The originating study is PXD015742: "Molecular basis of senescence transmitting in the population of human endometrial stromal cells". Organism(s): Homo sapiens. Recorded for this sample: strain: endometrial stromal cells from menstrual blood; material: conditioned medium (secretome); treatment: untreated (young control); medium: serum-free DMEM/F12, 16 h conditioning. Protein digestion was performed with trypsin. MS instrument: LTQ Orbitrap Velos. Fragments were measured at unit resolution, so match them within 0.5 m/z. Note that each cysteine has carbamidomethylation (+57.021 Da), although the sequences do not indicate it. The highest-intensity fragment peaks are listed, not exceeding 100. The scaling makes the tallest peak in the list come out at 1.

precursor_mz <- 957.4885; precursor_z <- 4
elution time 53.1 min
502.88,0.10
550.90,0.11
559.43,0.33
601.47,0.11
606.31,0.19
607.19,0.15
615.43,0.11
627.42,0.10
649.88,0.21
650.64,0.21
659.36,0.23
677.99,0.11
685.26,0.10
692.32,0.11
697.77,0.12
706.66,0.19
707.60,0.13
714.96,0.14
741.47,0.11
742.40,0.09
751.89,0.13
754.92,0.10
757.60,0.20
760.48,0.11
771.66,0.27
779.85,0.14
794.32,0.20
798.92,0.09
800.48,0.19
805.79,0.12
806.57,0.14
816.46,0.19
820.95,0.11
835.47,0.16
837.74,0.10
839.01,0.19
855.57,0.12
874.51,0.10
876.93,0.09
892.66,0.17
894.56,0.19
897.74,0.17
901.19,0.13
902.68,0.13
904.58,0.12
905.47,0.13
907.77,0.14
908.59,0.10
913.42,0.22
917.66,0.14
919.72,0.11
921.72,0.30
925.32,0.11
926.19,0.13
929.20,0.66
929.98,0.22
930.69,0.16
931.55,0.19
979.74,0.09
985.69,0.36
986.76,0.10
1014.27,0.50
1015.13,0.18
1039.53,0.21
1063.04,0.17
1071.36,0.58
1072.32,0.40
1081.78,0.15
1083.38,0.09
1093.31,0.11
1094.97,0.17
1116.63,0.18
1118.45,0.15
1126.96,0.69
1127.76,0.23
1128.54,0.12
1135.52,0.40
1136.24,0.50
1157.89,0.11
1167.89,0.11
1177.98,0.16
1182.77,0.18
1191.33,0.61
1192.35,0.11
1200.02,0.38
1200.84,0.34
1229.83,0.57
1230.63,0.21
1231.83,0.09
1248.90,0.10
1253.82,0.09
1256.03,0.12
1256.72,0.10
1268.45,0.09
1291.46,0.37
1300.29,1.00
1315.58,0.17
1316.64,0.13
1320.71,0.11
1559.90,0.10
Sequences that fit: {"LLGHGQPLNWISLEQNGIM[+15.9949]VELPQLTIHQM[+15.9949]PCK": 0.99}
PTMs: oxidation on M19 and oxidation on M30; Calculated mass: 3825.9368 Da; Error: -3.1 ppm; Intensity explained: 21%; Source protein: Plasma alpha-L-fucosidase (FUCA2, Q9BTY2); Taxon: Homo sapiens; Precursor neutral mass: 3825.925 Da
Peak annotations: 985.69 (y16++), 1014.27 (y17++), 1071.36 (y18++), 1135.52 (y19++), 1200.02 (y20++), 1256.03 (y21++), 606.31 (b6), 1116.63 (b10), 615.43 (b11++), 901.19 (b16++), 816.46 (b8 or y6), 1136.24 (y29+++ or b30-H2O+++), 1229.83 (b11 or b22++)